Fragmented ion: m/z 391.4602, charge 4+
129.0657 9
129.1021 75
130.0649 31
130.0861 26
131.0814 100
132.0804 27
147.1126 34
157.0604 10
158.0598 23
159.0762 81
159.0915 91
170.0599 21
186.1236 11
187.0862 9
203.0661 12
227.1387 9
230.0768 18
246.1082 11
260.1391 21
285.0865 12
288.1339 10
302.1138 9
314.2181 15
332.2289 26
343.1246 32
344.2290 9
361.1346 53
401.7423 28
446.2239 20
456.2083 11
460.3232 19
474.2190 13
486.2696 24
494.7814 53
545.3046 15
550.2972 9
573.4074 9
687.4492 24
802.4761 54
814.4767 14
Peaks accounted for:
- 147.1126: y1
- 332.2289: y3
- 460.3232: y4
- 573.4074: y5
- 687.4492: y6
- 344.2290: y6 2+
- 802.4761: y7
- 401.7423: y7 2+
- 494.7814: y8 2+
- 545.3046: y9 2+
- 159.0762: b2
- 246.1082: b3
- 361.1346: b4
- 474.2190: b5
- 129.1021: y1-H2O
- 130.0861: y1-NH3
- 314.2181: y3-H2O
- 486.2696: y8-NH3 2+
- 343.1246: b4-H2O
- 456.2083: b5-H2O
- 131.0814: a2
- 446.2239: a5
- 186.1236: internal-KG
- 203.0661: internal-SD
- 230.0768: internal-DN
- 260.1391: internal-TW-CO
- 288.1339: internal-TW
- 302.1138: internal-WD
- 159.0915: W immonium
Top hit: SASDLTWDNLKGKK [firm]
Modifications: none
Molecular formula: C68H111N19O23
Theoretical neutral mass: 1561.8100 Da
Precursor error: +1.1 ppm
Explained intensity: 84%
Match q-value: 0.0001
Protein match: Serotransferrin (TF, P02787)
Position in protein: 454-467
Order taken from the database: S1-A2, G12-K13

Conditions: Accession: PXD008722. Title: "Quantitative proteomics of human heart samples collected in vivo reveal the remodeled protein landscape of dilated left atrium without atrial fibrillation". Sample origin: Homo sapiens. Cleavage enzyme: trypsin. How were the spectra acquired? On Q Exactive, using HCD.